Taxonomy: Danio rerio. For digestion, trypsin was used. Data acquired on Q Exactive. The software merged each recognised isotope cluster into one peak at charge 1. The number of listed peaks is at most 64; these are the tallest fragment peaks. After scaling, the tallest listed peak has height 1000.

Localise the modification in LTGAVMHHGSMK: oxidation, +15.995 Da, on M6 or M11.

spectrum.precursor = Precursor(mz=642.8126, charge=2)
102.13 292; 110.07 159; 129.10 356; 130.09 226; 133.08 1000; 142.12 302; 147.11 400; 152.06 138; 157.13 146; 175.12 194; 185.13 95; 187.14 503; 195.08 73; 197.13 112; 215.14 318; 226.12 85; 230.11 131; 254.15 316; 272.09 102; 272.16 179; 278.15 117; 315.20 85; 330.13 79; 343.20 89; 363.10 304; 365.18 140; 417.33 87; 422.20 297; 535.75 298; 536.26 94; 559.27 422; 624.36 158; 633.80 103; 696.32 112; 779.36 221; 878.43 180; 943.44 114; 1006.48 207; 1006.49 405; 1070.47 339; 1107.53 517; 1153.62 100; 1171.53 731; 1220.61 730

The ion evidence from y3 at 365.18, y4 at 422.20 and y5 at 559.27 matches a modified M6 and not a modification on M11. The site is M6, that is, LTGAVM(ox)HHGSMK.

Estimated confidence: very strong, 99%
Fragment annotation: 1171.53 [y11], 1107.53 [y11-CH4SO], 187.14 [a2], 559.27 [y5], 1006.49 [y10-CH4SO], 147.11 [y1], 129.10 [y1-H2O], 215.14 [b2], 254.15 [b3-H2O], 535.75 [y10(2+)], 422.20 [y4], 130.09 [y1-NH3], 779.36 [y7-CH4SO], 878.43 [y8-CH4SO], 272.16 [b3], 110.07 [imm H], 365.18 [y3], 230.11 [TGA internal], 278.15 [y2], 197.13 [b2-H2O], 696.32 [y6], 633.80 [parent-H2O(2+)], 343.20 [b4], 315.20 [a4]